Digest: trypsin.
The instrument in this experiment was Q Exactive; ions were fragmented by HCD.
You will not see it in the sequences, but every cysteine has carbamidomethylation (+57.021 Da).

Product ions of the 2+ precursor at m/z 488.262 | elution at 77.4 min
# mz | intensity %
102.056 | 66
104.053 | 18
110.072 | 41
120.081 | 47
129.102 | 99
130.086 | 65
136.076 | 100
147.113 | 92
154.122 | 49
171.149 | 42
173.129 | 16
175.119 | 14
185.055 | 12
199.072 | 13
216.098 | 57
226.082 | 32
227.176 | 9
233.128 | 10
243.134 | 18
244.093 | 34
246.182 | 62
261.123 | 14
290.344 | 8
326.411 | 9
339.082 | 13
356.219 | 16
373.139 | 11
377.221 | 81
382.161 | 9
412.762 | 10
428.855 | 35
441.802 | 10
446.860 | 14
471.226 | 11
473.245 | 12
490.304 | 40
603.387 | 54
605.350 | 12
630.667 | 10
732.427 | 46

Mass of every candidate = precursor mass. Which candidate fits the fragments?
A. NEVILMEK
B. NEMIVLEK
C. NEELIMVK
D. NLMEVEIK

It is C, NEELIMVK. b and y ions that find a matching peak: 3 for A, 3 for B, 8 for C and 1 for D.

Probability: 0.99
What each peak is:
102.06	E immonium
104.05	M immonium
129.10	y1-18
130.09	y1-17
147.11	y1
216.10	a2
226.08	b2-18
227.18	int. LI
243.13	int. EL
244.09	b2
246.18	y2
356.22	int. ELI
373.14	b3
377.22	y3
490.30	y4
603.39	y5
732.43	y6